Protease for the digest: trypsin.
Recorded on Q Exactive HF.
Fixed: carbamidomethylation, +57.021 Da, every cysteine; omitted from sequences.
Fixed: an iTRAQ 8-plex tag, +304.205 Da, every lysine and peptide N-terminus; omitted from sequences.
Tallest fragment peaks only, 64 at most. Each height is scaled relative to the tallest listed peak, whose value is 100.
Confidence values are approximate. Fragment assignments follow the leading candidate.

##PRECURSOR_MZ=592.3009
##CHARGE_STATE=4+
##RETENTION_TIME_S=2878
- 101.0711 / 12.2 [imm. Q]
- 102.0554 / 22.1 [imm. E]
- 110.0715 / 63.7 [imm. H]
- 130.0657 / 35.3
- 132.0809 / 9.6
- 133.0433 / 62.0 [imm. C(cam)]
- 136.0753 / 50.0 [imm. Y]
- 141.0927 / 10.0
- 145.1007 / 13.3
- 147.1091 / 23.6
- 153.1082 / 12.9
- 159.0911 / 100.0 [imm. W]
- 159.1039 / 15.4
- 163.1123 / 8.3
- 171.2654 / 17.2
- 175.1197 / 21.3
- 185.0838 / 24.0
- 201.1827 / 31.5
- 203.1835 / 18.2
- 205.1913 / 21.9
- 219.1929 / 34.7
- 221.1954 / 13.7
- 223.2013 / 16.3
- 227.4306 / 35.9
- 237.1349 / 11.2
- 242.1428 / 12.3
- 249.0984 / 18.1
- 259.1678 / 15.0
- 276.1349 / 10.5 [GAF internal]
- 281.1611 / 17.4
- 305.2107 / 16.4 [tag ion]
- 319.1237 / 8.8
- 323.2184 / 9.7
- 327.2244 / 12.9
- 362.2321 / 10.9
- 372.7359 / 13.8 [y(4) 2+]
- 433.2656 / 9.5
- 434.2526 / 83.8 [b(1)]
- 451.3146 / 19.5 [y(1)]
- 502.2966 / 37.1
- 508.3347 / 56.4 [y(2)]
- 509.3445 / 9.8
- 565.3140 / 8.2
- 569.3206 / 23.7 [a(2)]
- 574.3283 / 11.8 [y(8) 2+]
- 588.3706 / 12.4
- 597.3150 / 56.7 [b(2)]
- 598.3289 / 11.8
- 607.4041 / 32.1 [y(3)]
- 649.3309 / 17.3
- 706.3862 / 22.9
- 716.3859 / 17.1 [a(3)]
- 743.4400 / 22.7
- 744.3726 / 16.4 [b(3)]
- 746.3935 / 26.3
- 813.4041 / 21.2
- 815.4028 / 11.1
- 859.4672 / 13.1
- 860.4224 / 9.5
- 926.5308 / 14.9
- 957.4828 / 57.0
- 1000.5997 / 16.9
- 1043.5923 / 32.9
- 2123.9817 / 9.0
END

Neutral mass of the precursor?
2365.174 Da, the result of (m/z minus 1.00728) times 4.

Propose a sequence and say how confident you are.
EYFCWEGAFQHVGK (near certain)